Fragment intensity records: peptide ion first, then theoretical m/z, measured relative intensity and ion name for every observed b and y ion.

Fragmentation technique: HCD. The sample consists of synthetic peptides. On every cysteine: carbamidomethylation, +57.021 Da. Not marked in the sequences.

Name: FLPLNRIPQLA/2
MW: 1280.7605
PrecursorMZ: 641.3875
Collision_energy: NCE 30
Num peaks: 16
203.1390 15 y2
261.1598 20 b2
331.1976 2 y3
358.2125 3 b3
428.2504 36 y4
511.3113 100 y9(2+)
540.3217 3 b9(2+)
541.3344 3 y5
567.8533 3 y10(2+)
697.4355 3 y6
741.4406 8 b6
811.4785 21 y7
854.5247 17 b7
924.5625 10 y8
1021.6153 75 y9
1079.6360 5 b9

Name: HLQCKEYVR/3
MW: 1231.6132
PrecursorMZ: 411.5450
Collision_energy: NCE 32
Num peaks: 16
175.1190 53 y1
251.1503 58 b2
274.1874 18 y2
334.1709 3 b5(2+)
347.6978 4 y5(2+)
379.2088 18 b3
398.6922 9 b6(2+)
427.7131 6 y6(2+)
437.2507 84 y3
480.2238 6 b7(2+)
539.2395 17 b4
548.2844 33 y8(2+)
566.2933 100 y4
667.3344 2 b5
694.3882 16 y5
854.4189 19 y6

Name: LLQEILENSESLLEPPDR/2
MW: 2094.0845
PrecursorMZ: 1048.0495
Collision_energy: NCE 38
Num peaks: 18
175.1190 21 y1
227.1754 8 b2
290.1459 2 y2
355.2340 9 b3
387.1987 4 y3
484.2514 100 y4
597.3607 5 b5
613.2940 7 y5
710.4447 1 b6
726.3781 5 y6
839.4622 3 y7
926.4942 6 y8
1055.5367 3 y9
1142.5688 5 y10
1256.6117 7 y11
1385.6543 8 y12
1498.7384 8 y13
1611.8224 2 y14

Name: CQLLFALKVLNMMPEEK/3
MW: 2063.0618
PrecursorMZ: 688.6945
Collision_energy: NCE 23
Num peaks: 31
147.1128 5 y1
276.1554 9 y2
289.0965 58 b2
402.1806 44 b3
487.7782 4 b8(2+)
496.2330 2 y8(2+)
502.2508 26 y4
515.2646 19 b4
537.3124 16 b9(2+)
593.8545 8 b10(2+)
609.8147 7 y10(2+)
633.2913 13 y5
650.8759 6 b11(2+)
662.3331 6 b5
666.3567 13 y11(2+)
701.8752 33 y12(2+)
716.3962 6 b12(2+)
733.3702 6 b6
764.3317 9 y6
775.4095 93 y13(2+)
781.9164 5 b13(2+)
831.9515 69 y14(2+)
846.4542 13 b7
878.3746 26 y7
888.4935 100 y15(2+)
894.9641 1 b15(2+)
952.5228 4 y16(2+)
974.5492 2 b8
991.4587 15 y8
1073.6176 2 b9
1090.5271 9 y9

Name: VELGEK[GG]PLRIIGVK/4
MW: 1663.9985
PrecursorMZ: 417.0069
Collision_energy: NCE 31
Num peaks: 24
147.1128 25 y1
229.1183 36 b2
246.1812 4 y2
299.2078 6 y8(3+)
303.2027 11 y3
342.2024 3 b3
343.2396 3 y6(2+)
399.2238 2 b4
399.7816 4 y7(2+)
416.2867 4 y4
417.2469 35 b10(3+)
422.9346 10 y10(3+)
441.9417 11 y11(3+)
448.3080 100 y8(2+)
479.6364 9 y12(3+)
528.2664 3 b5
529.3708 2 y5
569.3770 19 y9(2+)
633.8983 31 y10(2+)
662.4090 65 y11(2+)
685.4719 2 y6
718.9510 2 y12(2+)
798.5560 1 y7
895.6088 11 y8

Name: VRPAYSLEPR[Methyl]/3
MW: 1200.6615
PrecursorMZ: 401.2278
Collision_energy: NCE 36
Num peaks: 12
143.5973 2 y2(2+)
189.1346 30 y1
256.1768 17 b2
286.1874 100 y2
353.2296 1 b3
415.2299 16 y3
424.2667 37 b4
528.3140 13 y4
587.3300 17 b5
615.3461 14 y5
674.3621 15 b6
787.4461 2 b7

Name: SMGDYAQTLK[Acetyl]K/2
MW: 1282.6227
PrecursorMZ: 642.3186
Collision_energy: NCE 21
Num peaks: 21
147.1128 21 y1
219.0798 38 b2
276.1013 9 b3
317.2183 15 y2
391.1282 21 b4
430.3024 8 y3
447.2582 2 y7(2+)
531.3501 22 y4
533.2824 30 y9(2+)
554.1915 18 b5
598.8026 10 y10(2+)
625.2286 9 b6
659.4086 29 y5
730.4457 46 y6
753.2872 8 b7
854.3349 2 b8
893.5091 32 y7
967.4189 4 b9
1008.5360 11 y8
1065.5575 100 y9
1137.5245 18 b10

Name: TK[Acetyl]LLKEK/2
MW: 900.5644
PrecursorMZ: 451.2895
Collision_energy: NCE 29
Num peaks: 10
147.1128 61 y1
272.1605 75 b2
276.1554 25 y2
385.2445 38 b3
400.7657 29 y6(2+)
404.2504 32 y3
498.3286 8 b4
517.3344 33 y4
630.4185 100 y5
755.4662 15 b6

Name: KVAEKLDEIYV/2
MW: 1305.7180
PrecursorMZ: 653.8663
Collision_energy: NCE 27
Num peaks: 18
118.0863 8 y1
228.1707 8 b2
281.1496 86 y2
299.2078 5 b3
392.7318 3 b7(2+)
428.2504 11 b4
457.2531 11 b8(2+)
513.7951 31 b9(2+)
556.3453 8 b5
595.3268 36 b10(2+)
669.4294 8 b6
784.4564 9 b7
879.4822 5 y7
913.4989 26 b8
1026.5830 100 b9
1079.5619 36 y9
1178.6304 10 y10
1189.6464 10 b10

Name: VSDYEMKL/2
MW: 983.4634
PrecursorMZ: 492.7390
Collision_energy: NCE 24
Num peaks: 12
132.1019 20 y1
187.1077 33 b2
260.1969 7 y2
302.1347 6 b3
391.2374 10 y3
520.2800 6 y4
594.2406 5 b5
683.3433 20 y5
725.2811 6 b6
798.3702 59 y6
853.3760 7 b7
885.4022 100 y7

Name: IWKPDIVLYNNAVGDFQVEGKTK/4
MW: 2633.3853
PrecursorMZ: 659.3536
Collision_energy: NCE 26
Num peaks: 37
147.1128 8 y1
248.1605 7 y2
300.1707 14 b2
377.2183 8 b6(2+)
426.7525 22 b7(2+)
428.2656 3 b3
433.2769 12 y4
468.7611 5 y8(2+)
483.2946 15 b8(2+)
554.7853 27 y10(2+)
557.2775 7 y15(3+)
562.3195 14 y5
564.8262 6 b9(2+)
594.9722 4 y16(3+)
604.3195 44 y11(2+)
621.8477 4 b10(2+)
639.8381 36 y12(2+)
640.3453 50 b5
661.3879 11 y6
678.8691 6 b11(2+)
696.8595 37 y13(2+)
714.3877 4 b12(2+)
736.3829 5 y20(3+)
753.4294 34 b6
753.8810 76 y14(2+)
779.0812 9 y21(3+)
835.4127 100 y15(2+)
841.1077 6 y22(3+)
852.4978 52 b7
891.9547 51 y16(2+)
936.5149 7 y8
941.4889 5 y17(2+)
965.5818 33 b8
1104.0708 7 y20(2+)
1108.5634 36 y10
1128.6451 7 b9
1207.6317 13 y11

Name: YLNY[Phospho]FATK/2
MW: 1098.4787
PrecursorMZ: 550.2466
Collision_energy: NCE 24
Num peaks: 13
147.1128 3 y1
248.1605 4 y2
277.1547 28 b2
319.1976 3 y3
391.1976 3 b3
412.1729 2 y6(2+)
466.2660 6 y4
468.7150 10 y7(2+)
634.2272 3 b4
709.2957 10 y5
823.3386 100 y6
852.3328 2 b6
936.4227 17 y7

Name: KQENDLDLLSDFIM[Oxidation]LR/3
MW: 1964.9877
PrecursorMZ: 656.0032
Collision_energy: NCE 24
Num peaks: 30
175.1190 5 y1
288.2030 7 y2
348.1991 7 y5(2+)
364.6823 1 b6(2+)
405.7126 1 y6(2+)
422.1958 11 b7(2+)
435.2384 20 y3
449.2286 10 y7(2+)
478.7378 19 b8(2+)
505.7706 10 y8(2+)
535.2798 15 b9(2+)
548.3225 35 y4
562.3126 3 y9(2+)
578.7958 13 b10(2+)
615.2733 6 b5
636.3093 6 b11(2+)
695.3909 29 y5
709.8436 5 b12(2+)
728.3574 5 b6
766.3856 2 b13(2+)
810.4178 38 y6
843.3843 50 b7
897.4499 100 y7
956.4683 78 b8
1010.5339 16 y8
1069.5524 15 b9
1123.6180 1 y9
1156.5845 2 b10
1271.6113 7 b11
1418.6798 1 b12

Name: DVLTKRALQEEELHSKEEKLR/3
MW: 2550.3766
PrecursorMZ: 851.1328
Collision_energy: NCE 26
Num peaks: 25
175.1190 36 y1
288.2030 18 y2
328.1867 9 b3
416.2980 23 y3
513.7881 82 y8(2+)
545.3406 27 y4
570.3302 45 y9(2+)
634.8515 32 y10(2+)
642.3513 9 b11(2+)
674.3832 27 y5
699.3728 36 y11(2+)
706.8726 23 b12(2+)
763.4147 32 b13(2+)
802.4781 32 y6
827.9234 14 y13(2+)
831.9441 100 b14(2+)
875.4601 32 b15(2+)
889.5101 86 y7
939.5076 14 b16(2+)
1026.5691 41 y8
1068.5502 27 b18(2+)
1112.6058 9 y18(2+)
1139.6531 9 y9
1154.6528 14 b10
1189.1398 18 b20(2+)